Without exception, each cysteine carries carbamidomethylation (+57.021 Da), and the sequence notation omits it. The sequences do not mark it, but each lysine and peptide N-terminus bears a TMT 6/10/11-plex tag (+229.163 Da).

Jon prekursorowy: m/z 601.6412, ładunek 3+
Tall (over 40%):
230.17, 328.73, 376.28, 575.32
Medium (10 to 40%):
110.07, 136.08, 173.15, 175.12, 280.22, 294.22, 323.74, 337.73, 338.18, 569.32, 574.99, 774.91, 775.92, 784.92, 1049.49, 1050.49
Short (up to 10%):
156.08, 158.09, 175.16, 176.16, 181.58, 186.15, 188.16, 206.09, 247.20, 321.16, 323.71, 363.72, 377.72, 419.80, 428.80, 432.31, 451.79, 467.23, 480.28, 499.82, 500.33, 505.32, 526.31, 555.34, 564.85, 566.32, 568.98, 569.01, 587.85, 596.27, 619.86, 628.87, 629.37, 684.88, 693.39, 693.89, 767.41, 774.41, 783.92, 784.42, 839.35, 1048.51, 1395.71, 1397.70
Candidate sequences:
  KS(ph)PLNEEEYR (confidence 99%)
PTMs: phosphorylation on S2; Elemental formula: C70[13C]8H126N17[15N]2O27P; Calculated monoisotopic mass: 1801.9017 Da; Backbone bonds with an ion: 7 of 9; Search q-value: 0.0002; Protein: Uncharacterized protein (PF3D7_0609700, C6KSU4); Location: 1020-1029; Neutral mass: 1801.902 Da
Peaks accounted for: y1+ = 175.12, y2+ = 338.18, y3+ = 467.23, y4+ = 596.27, y6+ = 839.35, y8+ = 1049.49, b1++ = 294.22, b2++ = 377.72, y1-NH3+ = 158.09, y2-NH3+ = 321.16, b2-H3PO4++ = 328.73, b6-H3PO4++ = 555.34, b7-H3PO4++ = 619.86, precursor-H3PO4+++ = 568.98, imm(Y) = 136.08, intact tag = 230.17, y8+ 13C = 1050.49

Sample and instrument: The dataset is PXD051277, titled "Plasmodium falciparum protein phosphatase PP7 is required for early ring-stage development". Source species: Plasmodium falciparum 3D7. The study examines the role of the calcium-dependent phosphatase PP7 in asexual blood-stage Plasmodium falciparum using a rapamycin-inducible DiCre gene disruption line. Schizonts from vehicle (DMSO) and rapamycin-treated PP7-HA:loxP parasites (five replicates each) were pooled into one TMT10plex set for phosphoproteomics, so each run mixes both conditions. The protease used was trypsin. Instrument = Orbitrap Eclipse; fragmentation = HCD.